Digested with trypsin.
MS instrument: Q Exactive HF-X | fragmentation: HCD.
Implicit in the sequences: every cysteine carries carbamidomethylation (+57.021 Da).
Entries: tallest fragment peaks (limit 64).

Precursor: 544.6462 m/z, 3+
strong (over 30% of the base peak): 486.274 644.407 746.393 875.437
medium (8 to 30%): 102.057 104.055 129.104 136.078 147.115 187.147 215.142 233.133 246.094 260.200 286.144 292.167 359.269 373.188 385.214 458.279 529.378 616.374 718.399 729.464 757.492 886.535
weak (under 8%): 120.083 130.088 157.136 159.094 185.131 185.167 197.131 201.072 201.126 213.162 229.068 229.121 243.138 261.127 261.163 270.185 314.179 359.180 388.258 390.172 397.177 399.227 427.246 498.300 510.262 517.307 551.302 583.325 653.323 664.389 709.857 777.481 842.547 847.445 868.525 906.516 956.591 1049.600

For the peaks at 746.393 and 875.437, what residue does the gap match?
The observed gap, 129.044, agrees with the residue mass of glutamate (E), 129.043.

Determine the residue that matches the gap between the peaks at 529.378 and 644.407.
Here the gap is 115.029, a match for aspartate (D) with its residue mass of 115.027.

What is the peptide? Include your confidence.
RSELPYEIDGIVIK
Match probability: 99%

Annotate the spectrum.
b4 (486.274), y6 (644.407), b7 (875.437), b6 (746.393), y7 (757.492), b3 (373.188), y5 (529.378), immonium E (102.057), y1 (147.115), y8 (886.535), y2 (260.200), b5++ (292.167), int IDG (286.144), int DGIV (385.214), y3 (359.269), a4 (458.279), a6 (718.399), int EL-CO (215.142), y1-H2O (129.104), int PY-CO (233.133), immonium Y (136.078), int PYE (390.172), y1-NH3 (130.088), a7 (847.445), y9 (1049.600), y8-H2O (868.525), int PY (261.127), int GIV (270.185), int IV-CO (185.167), int IDGI (399.227), b5 (583.325), int ID-CO (201.126), int ID (229.121), int IV (213.162), int EL (243.138)
Likely co-fragmented peptide: MNLLVEAAVK, 2+, precursor 544.32. Ions: b2 (246.094), b3 (359.180), y4 (388.258), y5 (517.307), y6 (616.374), y7 (729.464), y8 (842.547), y9 (956.591)